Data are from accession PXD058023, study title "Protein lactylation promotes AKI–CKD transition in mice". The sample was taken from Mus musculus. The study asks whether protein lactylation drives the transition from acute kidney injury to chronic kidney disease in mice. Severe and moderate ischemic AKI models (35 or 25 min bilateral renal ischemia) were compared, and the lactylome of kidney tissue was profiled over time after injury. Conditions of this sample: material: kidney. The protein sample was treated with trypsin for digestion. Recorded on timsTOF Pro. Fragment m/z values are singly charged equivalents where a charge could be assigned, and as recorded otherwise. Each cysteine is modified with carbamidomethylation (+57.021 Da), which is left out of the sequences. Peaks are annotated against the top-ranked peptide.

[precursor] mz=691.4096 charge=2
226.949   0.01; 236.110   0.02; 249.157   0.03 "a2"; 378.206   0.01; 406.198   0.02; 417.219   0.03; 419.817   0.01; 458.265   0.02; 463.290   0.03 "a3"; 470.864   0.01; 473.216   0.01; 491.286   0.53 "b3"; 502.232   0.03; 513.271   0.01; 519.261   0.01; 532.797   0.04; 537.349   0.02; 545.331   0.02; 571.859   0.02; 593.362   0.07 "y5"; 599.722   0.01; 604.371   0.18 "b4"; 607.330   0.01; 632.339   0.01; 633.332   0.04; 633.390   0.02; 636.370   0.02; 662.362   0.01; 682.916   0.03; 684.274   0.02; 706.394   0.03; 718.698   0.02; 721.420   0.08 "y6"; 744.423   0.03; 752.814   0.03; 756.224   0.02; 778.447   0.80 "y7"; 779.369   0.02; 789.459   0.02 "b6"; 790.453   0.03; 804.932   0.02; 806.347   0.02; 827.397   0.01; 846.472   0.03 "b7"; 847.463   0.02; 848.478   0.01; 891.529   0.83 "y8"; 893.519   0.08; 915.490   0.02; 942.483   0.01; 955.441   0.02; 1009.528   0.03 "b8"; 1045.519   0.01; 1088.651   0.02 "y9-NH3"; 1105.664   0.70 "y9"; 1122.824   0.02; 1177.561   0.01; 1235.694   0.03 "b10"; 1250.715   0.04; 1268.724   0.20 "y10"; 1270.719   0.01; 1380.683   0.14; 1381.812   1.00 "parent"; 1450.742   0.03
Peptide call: IYK[hydroxyisobutyryl]IGQGYLIK
Probability: 90%
Elemental formula: C67H108N14O17; Calculated monoisotopic mass: 1380.8017 Da; Precursor mass error: +2.1 ppm; Intensity explained: 80%; Backbone bonds with an ion: 9 of 10; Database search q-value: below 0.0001; From protein: Large ribosomal subunit protein uL3 (Rpl3, P27659); Organism: Mus musculus; Measured neutral mass: 1380.805 Da; Order not fixed by the main ion series: none